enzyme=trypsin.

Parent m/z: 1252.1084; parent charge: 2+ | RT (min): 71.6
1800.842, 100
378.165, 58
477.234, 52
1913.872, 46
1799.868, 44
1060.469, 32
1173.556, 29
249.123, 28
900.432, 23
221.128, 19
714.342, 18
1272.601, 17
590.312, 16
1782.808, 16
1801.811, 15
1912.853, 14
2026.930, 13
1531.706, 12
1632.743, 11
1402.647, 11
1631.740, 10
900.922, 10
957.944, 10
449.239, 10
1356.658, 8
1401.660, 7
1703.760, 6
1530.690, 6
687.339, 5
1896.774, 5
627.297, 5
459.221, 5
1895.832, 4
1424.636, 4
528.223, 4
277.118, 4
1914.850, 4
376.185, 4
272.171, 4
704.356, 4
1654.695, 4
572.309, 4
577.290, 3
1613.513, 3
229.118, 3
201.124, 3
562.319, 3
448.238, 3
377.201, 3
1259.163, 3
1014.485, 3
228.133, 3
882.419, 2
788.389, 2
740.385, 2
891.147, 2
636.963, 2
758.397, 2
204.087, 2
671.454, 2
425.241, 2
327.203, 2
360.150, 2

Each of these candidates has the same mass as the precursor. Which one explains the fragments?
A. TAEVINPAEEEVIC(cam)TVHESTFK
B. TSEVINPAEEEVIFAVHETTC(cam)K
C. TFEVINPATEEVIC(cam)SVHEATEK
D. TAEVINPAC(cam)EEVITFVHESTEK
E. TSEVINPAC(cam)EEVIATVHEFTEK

C, sequence TFEVINPATEEVIC(cam)SVHEATEK. Matched b and y ions stand at 0 for A, 0 for B, 18 for C, 1 for D and 1 for E.

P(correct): 99%
Fragment annotation:
377.201  y3+
448.238  y4+
577.290  y5+
714.342  y6+
900.432  y8+
1060.469  y9+
1173.556  y10+
1272.601  y11+
1401.660  y12+
1530.690  y13+
1631.740  y14+
1799.868  y16+
1913.872  y17+
2026.930  y18+
249.123  b2+
378.165  b3+
477.234  b4+
590.312  b5+
704.356  b6+
882.419  y8-H2O+
1782.808  y16-NH3+
1895.832  y17-H2O+
360.150  b3-H2O+
459.221  b4-H2O+
572.309  b5-H2O+
687.339  b6-NH3+
221.128  a2+
449.239  a4+
562.319  a5+
201.124  int. EV-CO
228.133  int. IN
229.118  int. EV
277.118  int. FE
327.203  int. VIN
376.185  int. FEV
627.297  int. PATEEV
1632.743  y14+ isotope